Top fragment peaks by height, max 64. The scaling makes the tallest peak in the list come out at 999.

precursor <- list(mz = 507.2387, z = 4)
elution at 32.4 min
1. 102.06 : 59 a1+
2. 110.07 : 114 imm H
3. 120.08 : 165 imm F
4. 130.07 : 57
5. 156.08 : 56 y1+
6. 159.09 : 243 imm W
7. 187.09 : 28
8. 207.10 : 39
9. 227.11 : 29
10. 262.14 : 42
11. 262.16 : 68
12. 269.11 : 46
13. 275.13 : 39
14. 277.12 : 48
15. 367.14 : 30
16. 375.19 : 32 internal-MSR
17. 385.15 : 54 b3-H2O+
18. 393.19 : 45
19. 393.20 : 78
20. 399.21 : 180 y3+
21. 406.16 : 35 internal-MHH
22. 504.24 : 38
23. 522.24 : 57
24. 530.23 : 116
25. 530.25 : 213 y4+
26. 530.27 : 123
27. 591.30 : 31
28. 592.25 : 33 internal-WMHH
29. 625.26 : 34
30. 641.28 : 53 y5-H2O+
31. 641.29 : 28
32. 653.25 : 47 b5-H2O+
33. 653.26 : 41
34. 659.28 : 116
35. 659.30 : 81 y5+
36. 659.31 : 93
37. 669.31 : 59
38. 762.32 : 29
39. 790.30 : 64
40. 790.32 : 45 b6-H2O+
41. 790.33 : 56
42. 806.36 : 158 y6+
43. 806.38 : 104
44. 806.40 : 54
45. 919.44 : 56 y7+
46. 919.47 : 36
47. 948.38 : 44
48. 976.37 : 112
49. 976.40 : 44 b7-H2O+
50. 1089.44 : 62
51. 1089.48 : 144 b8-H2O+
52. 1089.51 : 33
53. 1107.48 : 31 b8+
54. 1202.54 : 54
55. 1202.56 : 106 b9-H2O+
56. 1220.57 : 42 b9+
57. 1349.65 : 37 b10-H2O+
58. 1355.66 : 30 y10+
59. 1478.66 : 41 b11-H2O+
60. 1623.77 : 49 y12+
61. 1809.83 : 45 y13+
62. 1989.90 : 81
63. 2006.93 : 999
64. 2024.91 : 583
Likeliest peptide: ESWMHHWLLFEMSRH 99%
Modifications: none
Formula: C93H128N26O22S2
Precursor error: +5.9 ppm
Matched intensity: 38%
Bond coverage: 9 of 14
Species: Homo sapiens
Precursor neutral mass: 2024.926 Da
Order not fixed by the main ion series: E1-S2, M4-H5, H6-L8, S13-R14

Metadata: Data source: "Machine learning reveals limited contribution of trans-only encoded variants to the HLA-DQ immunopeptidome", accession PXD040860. In terms of species, the sample is from Homo sapiens. Experimental condition: run type: fraction series; strain: IHW09063; material: HLA-homozygous B lymphoblastoid cells; medium: RPMI with 15% fetal bovine serum and sodium pyruvate; extract: HLA-DQ-bound peptides (SPVL3 antibody affinity eluate); fraction: RP-HPLC fraction 25. No protease was added before measurement. The measurements were made on TripleTOF 5600.